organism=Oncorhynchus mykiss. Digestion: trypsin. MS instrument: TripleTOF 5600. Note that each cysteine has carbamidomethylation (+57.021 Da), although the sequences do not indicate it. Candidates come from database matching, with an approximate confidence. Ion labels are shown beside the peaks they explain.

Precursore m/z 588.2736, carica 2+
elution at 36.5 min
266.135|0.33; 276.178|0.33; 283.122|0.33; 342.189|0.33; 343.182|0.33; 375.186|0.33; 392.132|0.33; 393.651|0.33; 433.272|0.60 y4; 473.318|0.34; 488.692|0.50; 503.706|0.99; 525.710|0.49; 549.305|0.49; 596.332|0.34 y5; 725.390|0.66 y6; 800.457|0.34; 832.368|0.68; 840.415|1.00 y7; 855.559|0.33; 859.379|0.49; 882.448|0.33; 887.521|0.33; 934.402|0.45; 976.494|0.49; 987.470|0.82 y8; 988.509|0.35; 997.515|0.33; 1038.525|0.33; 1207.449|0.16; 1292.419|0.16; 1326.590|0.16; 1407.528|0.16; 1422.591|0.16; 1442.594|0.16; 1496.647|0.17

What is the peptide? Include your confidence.
GMFDEYGTKK [firm, 99%]